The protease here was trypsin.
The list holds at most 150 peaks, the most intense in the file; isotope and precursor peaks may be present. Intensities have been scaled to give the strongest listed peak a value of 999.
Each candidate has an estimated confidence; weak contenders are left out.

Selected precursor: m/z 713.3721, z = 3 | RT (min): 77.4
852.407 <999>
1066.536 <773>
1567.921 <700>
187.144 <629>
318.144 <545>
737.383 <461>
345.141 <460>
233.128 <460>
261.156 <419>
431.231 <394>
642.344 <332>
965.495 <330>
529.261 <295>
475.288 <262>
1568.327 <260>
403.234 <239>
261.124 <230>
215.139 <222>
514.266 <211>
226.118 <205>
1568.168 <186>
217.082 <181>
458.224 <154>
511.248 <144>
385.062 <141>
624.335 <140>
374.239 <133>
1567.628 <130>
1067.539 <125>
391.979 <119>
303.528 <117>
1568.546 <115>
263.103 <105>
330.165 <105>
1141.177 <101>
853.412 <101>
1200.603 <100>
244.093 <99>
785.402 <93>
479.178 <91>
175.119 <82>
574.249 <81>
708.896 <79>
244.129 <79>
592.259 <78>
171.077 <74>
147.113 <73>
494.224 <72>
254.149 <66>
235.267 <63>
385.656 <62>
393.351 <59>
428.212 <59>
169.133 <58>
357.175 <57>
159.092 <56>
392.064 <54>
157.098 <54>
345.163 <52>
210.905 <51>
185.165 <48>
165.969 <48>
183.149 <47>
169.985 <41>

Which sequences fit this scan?
1. TDQIAIPYGITIDFDTLNK (prob. 99%)

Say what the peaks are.
852.41 (y7) | 1066.54 (y9) | 187.14 (int. IT-CO) | 318.14 (int. PYG) | 737.38 (y6) | 345.14 (b3) | 233.13 (int. PY-CO) | 261.16 (y2) | 431.23 (int. IPYG) | 642.34 (b6) | 965.50 (y8) | 529.26 (b5) | 475.29 (y4) | 261.12 (int. PY) | 215.14 (int. IT) | 217.08 (b2) | 458.22 (b4) | 511.25 (b5-H2O) | 624.34 (b6-H2O) | 374.24 (y3) | 1067.54 (y9 isotope) | 263.10 (int. DF) | 330.17 (int. TID) | 853.41 (y7 isotope) | 244.09 (int. DQ) | 479.18 (int. DFDT) | 244.13 (y2-NH3) | 147.11 (y1) | 428.21 (int. DQIA) | 357.18 (int. DQI)

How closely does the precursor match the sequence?
The m/z calculates to 713.3720, so the error is +0.1 ppm.

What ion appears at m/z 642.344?
m/z 642.344, ion b6, the first 6 residues (TDQIAI), charge 1+.